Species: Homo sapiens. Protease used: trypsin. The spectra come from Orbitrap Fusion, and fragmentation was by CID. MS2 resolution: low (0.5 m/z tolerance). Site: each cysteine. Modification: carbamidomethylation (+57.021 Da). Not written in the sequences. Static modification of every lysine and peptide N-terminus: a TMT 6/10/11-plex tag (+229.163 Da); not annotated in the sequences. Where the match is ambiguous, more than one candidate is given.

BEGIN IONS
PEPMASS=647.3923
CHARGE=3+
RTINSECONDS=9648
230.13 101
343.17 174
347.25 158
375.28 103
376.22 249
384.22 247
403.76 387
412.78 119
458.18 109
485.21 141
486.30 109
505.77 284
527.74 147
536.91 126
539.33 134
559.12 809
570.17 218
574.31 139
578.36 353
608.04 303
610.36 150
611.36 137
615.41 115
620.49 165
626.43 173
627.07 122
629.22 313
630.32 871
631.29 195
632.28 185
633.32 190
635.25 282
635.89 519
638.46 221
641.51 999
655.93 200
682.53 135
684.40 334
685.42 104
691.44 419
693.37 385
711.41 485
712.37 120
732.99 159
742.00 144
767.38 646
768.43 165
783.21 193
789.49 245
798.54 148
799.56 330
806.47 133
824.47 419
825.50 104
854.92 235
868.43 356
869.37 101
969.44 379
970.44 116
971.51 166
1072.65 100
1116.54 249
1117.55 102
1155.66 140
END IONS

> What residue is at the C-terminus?
Arginine (R).

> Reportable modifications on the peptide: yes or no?
No reportable modification.

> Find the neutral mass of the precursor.
Take the m/z, subtract 1.00728, multiply what remains by 3, and you get 1939.155 Da.

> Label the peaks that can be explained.
b1 343.17, y7++ 384.22, y4 458.18, y9++ 485.21, b8++ 536.91, b3 539.33, y10++ or y5 559.12, b9-H2O++ 578.36, b4 610.36, y11++ 615.41, y6 630.32, y6 13C 631.29, prec-H2O+++ 641.51, b10++ 655.93, b11-H2O++ 682.53, b11++ 691.44, b5-H2O 693.37, b5 711.41, b5 13C 712.37, b12-H2O++ 732.99, b12++ or y14-H2O++ 742.00, y7 767.38, y7 13C 768.43, b13-H2O++ 789.49, b13++ 798.54, y15++ 799.56, b6-H2O 806.47, b6 824.47, b6 13C 825.50, b14++ 854.92, y8 868.43, y8 13C 869.37, y9 969.44, y9 13C 970.44, b7 971.51, b8 1072.65, y10 1116.54, y10 13C 1117.55, b9-H2O 1155.66

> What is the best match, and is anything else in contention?
- LPVATIFTTHATLLGR	0.99

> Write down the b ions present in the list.
b1, b3, b4, b5, b6, b7, b8, b10, b11, b13 and b14.

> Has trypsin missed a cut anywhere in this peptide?
No, none.